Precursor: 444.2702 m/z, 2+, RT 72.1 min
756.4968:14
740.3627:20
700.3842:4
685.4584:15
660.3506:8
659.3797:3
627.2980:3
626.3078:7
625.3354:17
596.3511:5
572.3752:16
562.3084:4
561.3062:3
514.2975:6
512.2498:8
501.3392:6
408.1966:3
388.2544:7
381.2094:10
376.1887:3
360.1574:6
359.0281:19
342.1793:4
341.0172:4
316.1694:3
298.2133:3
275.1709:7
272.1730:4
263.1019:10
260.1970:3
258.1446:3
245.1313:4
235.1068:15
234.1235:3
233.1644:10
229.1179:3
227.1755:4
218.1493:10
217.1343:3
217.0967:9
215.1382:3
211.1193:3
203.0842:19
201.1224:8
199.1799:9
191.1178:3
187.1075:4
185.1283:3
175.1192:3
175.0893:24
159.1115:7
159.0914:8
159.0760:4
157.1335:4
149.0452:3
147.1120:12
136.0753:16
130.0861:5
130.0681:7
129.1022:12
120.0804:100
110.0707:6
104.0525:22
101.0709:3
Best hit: MAIALLQK
Confidence in the match: high
PTMs: none
Calculated mass: 886.5310 Da
Explained intensity: 30%
Bonds covered: 7 of 7
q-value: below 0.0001
Explained peaks:
147.1120	y1
275.1709	y2
388.2544	y3
501.3392	y4
572.3752	y5
685.4584	y6
756.4968	y7
203.0842	b2
316.1694	b3
129.1022	y1-H2O
130.0861	y1-NH3
258.1446	y2-NH3
175.0893	a2
298.2133	int IAL
101.0709	imm Q
104.0525	imm M

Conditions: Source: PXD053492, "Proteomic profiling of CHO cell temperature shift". Source organism: Cricetulus griseus. Sample conditions: strain: CHO-K1 (monoclonal antibody producing); material: cells; medium: SFM-II; treatment: temperature shift to 31 °C. The proteins underwent trypsin digestion. Fragment spectra were generated by HCD and measured on Orbitrap Eclipse.